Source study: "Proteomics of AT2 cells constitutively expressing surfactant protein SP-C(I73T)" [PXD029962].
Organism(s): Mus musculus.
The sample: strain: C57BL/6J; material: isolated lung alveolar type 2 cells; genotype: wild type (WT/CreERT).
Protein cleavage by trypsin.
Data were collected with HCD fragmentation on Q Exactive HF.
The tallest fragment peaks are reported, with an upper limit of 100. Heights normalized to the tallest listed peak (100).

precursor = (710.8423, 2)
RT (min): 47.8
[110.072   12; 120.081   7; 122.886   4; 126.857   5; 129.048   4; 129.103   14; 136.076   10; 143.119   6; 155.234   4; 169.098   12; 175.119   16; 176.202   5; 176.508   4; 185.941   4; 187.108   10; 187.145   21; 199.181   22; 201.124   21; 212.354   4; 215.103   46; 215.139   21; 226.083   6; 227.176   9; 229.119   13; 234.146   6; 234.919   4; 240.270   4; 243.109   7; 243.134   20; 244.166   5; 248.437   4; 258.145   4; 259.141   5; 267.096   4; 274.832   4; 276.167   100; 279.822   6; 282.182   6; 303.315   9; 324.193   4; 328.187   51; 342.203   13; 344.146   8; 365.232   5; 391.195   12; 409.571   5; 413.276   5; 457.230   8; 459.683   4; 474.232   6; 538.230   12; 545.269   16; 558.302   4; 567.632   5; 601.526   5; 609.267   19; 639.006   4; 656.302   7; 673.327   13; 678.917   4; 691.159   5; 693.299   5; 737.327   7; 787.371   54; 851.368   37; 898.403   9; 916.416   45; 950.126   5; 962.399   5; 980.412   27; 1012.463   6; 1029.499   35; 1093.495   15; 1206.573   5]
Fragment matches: {"175.119": "y_1+", "187.108": "a_2+", "215.103": "b_2+", "259.141": "y_2-NH3+", "276.167": "y_2+", "328.187": "b_3+", "342.203": "int(DIL)", "391.195": "y_3+", "474.232": "y_4-CH4SO+", "538.230": "y_4+", "545.269": "y_5-CH4SO+", "609.267": "y_5+", "673.327": "y_6-CH4SO+", "737.327": "y_6+", "787.371": "y_7-CH4SO+", "851.368": "y_7+", "916.416": "y_8-CH4SO+", "962.399": "y_8-H2O+", "980.412": "y_8+", "1029.499": "y_9-CH4SO+", "1093.495": "y_9+", "1206.573": "y_10+"}
Peptide: VDILENQAM[+15.9949]DTR (prob. 0.99)
PTMs: oxidation on M9; Molecular formula: C57H97N17O23S; Matched intensity: 59%; Bonds covered: 10 of 11; Protein: Glutathione S-transferase Mu 2 (Gstm2, P15626); Position in protein: 97-108; Organism: Mus musculus; Residues the ladder does not order: V1-D2